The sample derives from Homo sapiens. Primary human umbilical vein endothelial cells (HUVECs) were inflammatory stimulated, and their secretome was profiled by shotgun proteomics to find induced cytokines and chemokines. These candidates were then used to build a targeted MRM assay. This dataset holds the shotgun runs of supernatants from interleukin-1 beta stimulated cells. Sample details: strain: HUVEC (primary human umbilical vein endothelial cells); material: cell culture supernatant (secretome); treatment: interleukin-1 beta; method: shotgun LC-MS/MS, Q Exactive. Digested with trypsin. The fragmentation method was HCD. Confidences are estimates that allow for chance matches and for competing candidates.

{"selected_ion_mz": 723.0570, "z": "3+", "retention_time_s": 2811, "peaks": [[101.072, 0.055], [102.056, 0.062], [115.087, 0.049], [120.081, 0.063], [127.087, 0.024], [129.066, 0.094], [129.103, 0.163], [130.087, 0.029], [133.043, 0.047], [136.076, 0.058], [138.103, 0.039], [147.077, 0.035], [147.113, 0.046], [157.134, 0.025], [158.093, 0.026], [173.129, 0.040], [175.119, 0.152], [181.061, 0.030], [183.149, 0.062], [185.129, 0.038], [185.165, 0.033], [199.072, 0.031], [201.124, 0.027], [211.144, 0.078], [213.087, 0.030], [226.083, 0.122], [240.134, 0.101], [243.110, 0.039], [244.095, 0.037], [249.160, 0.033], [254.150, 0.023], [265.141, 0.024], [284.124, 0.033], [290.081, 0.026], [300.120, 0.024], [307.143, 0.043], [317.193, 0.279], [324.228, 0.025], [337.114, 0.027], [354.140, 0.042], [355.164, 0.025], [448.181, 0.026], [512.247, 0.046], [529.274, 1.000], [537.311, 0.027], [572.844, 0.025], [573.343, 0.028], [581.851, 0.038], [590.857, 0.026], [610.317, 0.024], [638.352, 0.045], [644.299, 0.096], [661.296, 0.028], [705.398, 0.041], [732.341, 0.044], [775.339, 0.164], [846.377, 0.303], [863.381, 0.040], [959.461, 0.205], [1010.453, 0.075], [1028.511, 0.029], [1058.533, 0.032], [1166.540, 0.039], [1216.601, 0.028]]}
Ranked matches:
#1 ENQKKPLIGTVLAMDPDAAR, high, 99%
Mods: none
Calculated mass: 2166.1467 Da
Precursor error: +1.1 ppm
Share of listed intensity explained: 67%
Species: Homo sapiens
Residues whose order the peaks leave open: E1-N2, Q3-I8, G9-T10, P16-D17
Peak assignments:
- 175.119: y1
- 317.193: y3
- 529.274: y5
- 265.141: y5++
- 644.299: y6
- 775.339: y7
- 846.377: y8
- 959.461: y9
- 1058.533: y10
- 1216.601: y12
- 244.095: b2
- 158.093: y1-NH3
- 512.247: y5-NH3
- 226.083: b2-H2O
- 354.140: b3-H2O
- 102.056: a1
- 157.134: internal-LA-CO
- 173.129: internal-TV-CO
- 183.149: internal-PL-CO
- 185.129: internal-LA
- 201.124: internal-TV
- 211.144: internal-PL
- 213.087: internal-DP
- 243.110: internal-NQ
- 284.124: internal-PDA
- 324.228: internal-PLI
- 355.164: internal-PDAA
- 101.072: imm Q